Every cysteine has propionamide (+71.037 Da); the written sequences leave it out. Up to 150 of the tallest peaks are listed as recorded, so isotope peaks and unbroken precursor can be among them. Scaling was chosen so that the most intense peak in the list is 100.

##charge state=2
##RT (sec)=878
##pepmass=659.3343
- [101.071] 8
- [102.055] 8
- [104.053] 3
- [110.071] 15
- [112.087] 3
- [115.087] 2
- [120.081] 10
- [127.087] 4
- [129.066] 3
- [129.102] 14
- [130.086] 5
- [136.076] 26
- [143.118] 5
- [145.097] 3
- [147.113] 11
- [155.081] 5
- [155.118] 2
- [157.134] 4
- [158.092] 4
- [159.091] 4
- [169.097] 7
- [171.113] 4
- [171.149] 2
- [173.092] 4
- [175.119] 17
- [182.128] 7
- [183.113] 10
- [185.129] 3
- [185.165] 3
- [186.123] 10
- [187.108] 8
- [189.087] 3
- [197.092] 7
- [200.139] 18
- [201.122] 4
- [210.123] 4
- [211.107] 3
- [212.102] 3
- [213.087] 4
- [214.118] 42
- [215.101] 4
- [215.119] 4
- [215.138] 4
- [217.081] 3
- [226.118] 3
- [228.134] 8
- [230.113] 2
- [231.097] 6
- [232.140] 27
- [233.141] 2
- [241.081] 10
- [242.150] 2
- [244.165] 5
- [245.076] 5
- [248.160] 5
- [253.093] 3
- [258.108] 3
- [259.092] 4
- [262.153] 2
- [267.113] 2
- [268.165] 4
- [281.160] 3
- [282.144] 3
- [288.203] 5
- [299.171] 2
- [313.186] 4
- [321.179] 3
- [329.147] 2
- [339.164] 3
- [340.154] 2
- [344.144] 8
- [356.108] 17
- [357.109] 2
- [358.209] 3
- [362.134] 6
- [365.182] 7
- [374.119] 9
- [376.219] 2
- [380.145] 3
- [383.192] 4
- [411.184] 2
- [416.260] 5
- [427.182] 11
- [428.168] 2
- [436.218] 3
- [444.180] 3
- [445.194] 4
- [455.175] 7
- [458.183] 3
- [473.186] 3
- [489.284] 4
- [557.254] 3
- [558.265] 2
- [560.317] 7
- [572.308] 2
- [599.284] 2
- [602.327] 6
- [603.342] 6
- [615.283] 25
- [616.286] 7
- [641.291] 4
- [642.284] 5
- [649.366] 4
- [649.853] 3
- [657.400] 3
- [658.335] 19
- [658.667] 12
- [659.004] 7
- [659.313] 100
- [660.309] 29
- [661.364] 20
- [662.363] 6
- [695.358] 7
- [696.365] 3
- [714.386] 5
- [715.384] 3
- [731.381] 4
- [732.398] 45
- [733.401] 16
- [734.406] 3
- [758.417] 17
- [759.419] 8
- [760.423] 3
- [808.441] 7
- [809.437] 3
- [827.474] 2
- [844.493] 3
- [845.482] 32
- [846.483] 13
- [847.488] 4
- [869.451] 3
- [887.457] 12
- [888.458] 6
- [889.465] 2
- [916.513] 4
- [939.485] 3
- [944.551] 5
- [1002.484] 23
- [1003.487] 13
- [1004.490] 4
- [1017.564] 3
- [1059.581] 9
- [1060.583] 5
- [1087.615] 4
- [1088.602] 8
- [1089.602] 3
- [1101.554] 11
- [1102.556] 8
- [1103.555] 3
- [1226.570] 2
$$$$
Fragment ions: a1 = 102.055, imm R-NH3 = 112.087, y1-NH3 = 158.092, y1 = 175.119, a2 = 231.097, b2-H2O = 241.081, b2 = 259.092, y2 = 262.153, internal ANL = 299.171, internal EDV = 344.144, b3-H2O = 356.108, b3-H2O isotope = 357.109, y3-NH3 = 358.209, b3 = 374.119, a4 = 445.194, b4-H2O = 455.175, b4 = 473.186, y5 = 560.317, y6 = 661.364, y6 isotope = 662.363, y7-H2O = 714.386, y7-H2O isotope = 715.384, y7 = 732.398, y7 isotope = 733.401, y7 2nd isotope = 734.406, y8-H2O = 827.474, y8 = 845.482, y8 isotope = 846.483, y8 2nd isotope = 847.488, y9 = 944.551, y10 = 1059.581, y10 isotope = 1060.583
Best candidate: Q(+0.98)EDVIATANLSR (0.98)
Monoisotopic mass: 1316.6572 Da; Precursor mass error: -2.4 ppm; Share of listed intensity explained: 25%; Bond coverage: 8 of 11; Order not fixed by the main ion series: Q1-E2, A8-L10

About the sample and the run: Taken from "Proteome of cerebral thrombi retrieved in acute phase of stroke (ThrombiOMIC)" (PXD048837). The sample comes from Homo sapiens. Sample details: material: cerebral thrombus; clinical group: acute ischemic stroke with large vessel occlusion; treatment: mechanical thrombectomy; extract: gel portion 130-40 kDa, in-gel tryptic digest. The protease here was trypsin. Setup: Q Exactive, HCD.